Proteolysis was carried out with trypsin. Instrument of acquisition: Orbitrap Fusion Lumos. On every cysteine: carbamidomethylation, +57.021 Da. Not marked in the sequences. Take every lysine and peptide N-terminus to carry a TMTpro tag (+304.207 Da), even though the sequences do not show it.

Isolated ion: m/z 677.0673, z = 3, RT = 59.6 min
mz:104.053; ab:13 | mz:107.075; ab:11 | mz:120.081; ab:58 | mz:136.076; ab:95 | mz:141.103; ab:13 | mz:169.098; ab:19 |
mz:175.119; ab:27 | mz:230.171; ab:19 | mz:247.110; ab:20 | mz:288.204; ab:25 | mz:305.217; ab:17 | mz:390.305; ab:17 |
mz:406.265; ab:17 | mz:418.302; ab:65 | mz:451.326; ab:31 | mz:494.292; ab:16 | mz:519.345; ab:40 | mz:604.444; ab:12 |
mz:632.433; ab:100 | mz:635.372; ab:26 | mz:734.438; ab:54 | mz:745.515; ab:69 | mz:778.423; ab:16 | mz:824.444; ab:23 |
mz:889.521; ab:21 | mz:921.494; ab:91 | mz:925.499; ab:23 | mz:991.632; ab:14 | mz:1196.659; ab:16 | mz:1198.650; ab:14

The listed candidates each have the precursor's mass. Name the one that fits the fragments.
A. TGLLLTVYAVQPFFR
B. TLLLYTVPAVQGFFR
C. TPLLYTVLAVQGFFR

B. Tally of matched b and y ions: 2 for A, 7 for B and 3 for C.

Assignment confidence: 99%
Ions assigned: imm(F) (120.081), imm(Y) (136.076), internal PA-CO (141.103), internal PA (169.098), y1 (175.119), whole tag (305.217), b1 (406.265), b2 (519.345), a3 (604.444), b3 (632.433), b4 (745.515), y7 (824.444), y8 (921.494), b6-H2O (991.632)